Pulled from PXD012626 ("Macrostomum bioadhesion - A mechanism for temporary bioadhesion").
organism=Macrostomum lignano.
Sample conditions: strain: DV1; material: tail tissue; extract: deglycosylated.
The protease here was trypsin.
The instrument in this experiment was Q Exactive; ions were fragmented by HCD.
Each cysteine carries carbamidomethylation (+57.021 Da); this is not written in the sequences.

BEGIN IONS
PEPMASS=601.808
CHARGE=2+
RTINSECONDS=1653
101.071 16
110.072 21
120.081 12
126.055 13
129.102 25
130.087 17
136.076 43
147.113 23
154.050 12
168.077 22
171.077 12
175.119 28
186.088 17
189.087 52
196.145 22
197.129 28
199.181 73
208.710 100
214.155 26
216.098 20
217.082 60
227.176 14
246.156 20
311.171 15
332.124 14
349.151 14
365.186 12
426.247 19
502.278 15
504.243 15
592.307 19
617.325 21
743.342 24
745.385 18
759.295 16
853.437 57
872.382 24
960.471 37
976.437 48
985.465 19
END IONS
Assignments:
- imm(H), 110.072
- imm(F), 120.081
- y1-H2O, 129.102
- y1-NH3, 130.087
- y1, 147.113
- a2, 199.181
- b2, 227.176
- y4, 502.278
- y6-NH3, 743.342
- y7-NH3, 872.382
- y8, 976.437
- b8, 985.465
Peptide: LLSEEEHFAK
Reliability: probable
Mods: none | Chemical formula: C54H83N13O18 | Bonds covered: 4 of 9 | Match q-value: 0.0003 | Neutral mass: 1201.601 Da